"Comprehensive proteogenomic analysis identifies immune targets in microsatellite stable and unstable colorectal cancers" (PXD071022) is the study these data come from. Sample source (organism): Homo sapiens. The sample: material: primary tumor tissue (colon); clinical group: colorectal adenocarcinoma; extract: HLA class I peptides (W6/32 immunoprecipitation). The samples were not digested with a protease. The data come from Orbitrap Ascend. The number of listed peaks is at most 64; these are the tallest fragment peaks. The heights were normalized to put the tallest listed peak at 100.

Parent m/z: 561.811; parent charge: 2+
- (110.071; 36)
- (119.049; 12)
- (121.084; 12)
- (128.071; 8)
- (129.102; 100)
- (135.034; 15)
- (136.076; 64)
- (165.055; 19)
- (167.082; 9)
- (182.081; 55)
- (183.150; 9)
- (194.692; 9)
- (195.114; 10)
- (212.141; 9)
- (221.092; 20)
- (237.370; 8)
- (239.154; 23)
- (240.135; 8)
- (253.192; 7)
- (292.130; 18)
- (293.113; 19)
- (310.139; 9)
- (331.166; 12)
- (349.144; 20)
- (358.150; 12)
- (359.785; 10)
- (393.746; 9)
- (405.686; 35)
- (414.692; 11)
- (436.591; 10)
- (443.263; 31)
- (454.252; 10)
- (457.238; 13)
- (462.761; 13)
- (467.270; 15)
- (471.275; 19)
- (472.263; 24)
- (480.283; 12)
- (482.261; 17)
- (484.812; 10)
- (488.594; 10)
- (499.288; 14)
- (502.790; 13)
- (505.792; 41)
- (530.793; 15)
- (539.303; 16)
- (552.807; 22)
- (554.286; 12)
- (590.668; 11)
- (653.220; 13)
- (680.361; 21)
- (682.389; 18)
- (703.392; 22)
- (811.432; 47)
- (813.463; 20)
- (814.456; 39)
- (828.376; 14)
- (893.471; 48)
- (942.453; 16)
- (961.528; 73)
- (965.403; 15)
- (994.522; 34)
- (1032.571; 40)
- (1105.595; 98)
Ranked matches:
- KTNVKELQY (99%)
PTMs: none
Monoisotopic mass: 1121.6081 Da
Cleavages seen: 5 of 8
Source protein: NPC intracellular cholesterol transporter 1 (NPC1, O15118)
Neutral mass: 1121.607 Da
Fragment matches:
- (110.071; 36) unknown
- (119.049; 12) unknown
- (121.084; 12) unknown
- (128.071; 8) unknown
- (129.102; 100) unknown
- (135.034; 15) unknown
- (136.076; 64) imm Y
- (165.055; 19) unknown
- (167.082; 9) unknown
- (182.081; 55) y1
- (183.150; 9) unknown
- (194.692; 9) unknown
- (195.114; 10) unknown
- (212.141; 9) b2-H2O
- (221.092; 20) unknown
- (237.370; 8) unknown
- (239.154; 23) unknown
- (240.135; 8) unknown
- (253.192; 7) unknown
- (292.130; 18) y2-H2O
- (293.113; 19) y2-NH3
- (310.139; 9) y2
- (331.166; 12) unknown
- (349.144; 20) unknown
- (358.150; 12) unknown
- (359.785; 10) unknown
- (393.746; 9) unknown
- (405.686; 35) unknown
- (414.692; 11) unknown
- (436.591; 10) unknown
- (443.263; 31) b4
- (454.252; 10) unknown
- (457.238; 13) unknown
- (462.761; 13) b8-NH3^2
- (467.270; 15) unknown
- (471.275; 19) b8^2
- (472.263; 24) unknown
- (480.283; 12) unknown
- (482.261; 17) unknown
- (484.812; 10) unknown
- (488.594; 10) unknown
- (499.288; 14) KELQ internal
- (502.790; 13) unknown
- (505.792; 41) unknown
- (530.793; 15) unknown
- (539.303; 16) unknown
- (552.807; 22) precursor-H2O^2
- (554.286; 12) unknown
- (590.668; 11) unknown
- (653.220; 13) unknown
- (680.361; 21) y5
- (682.389; 18) b6-H2O
- (703.392; 22) unknown
- (811.432; 47) unknown
- (813.463; 20) unknown
- (814.456; 39) unknown
- (828.376; 14) unknown
- (893.471; 48) y7
- (942.453; 16) unknown
- (961.528; 73) unknown
- (965.403; 15) unknown
- (994.522; 34) y8
- (1032.571; 40) unknown
- (1105.595; 98) unknown